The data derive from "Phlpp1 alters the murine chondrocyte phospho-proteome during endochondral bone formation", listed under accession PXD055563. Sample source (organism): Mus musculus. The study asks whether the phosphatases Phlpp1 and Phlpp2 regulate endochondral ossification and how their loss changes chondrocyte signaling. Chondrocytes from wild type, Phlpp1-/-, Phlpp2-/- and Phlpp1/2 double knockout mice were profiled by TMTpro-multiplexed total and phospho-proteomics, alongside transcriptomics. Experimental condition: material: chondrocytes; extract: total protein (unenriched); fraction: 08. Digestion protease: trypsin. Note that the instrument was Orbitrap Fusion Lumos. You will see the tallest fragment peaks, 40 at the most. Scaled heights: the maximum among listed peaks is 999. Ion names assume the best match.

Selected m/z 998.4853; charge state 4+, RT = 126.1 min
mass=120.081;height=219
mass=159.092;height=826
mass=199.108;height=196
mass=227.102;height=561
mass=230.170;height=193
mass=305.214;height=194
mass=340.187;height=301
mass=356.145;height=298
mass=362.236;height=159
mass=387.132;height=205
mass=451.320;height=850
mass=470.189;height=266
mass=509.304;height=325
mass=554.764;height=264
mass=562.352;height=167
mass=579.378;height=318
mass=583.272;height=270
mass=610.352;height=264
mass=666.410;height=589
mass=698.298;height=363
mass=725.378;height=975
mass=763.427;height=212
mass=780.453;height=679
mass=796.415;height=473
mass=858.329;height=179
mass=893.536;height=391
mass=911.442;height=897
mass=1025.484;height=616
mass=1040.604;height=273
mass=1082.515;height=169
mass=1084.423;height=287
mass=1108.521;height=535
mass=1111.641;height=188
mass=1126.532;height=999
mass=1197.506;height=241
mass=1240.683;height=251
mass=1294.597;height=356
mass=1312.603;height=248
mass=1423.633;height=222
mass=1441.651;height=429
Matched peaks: y1 +K[TMTpro] 451.320, y2 +Q 579.378, y3 +S 666.410, y4 +N 780.453, y5 +L 893.536, y6 +F 1040.604, y7 +A 1111.641, y8 +E 1240.683, b1 +[TMTpro]-G 362.236, b2 +F 509.304, b3 +T 610.352, b4 +D 725.378, b5 +A 796.415, b6 +D 911.442, b7 +N 1025.484, b8 +T 1126.532, b9 +W 1312.603, b10 +E 1441.651, y2-17 562.352, y4-17 763.427, b8-18 1108.521, b9-18 1294.597, b10-18 1423.633, int(EP-28) 199.108, int(EP) 227.102, int(PEL) 340.187, int(EPE) 356.145, int(C[Carbamidomethyl]PE) 387.132, int(PEEN) 470.189, int(PEENL) 583.272, int(PEENLD) 698.298, F immonium 120.081, W immonium 159.092, tag ion 305.214
Proposed peptides:
1. [TMTpro]-GFTDADNTWEPEENLDC[Carbamidomethyl]PELIEAFLNSQK[TMTpro] [secure, 99%]
PTMs: a TMTpro tag on the N-terminus, carbamidomethylation on C17 and a TMTpro tag on K29
Chemical formula: C163[13C]14H266N38[15N]4O60S
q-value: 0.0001
Protein match: Cbx3 protein (Cbx3, Q9DCC5)
Observed mass: 3989.912 Da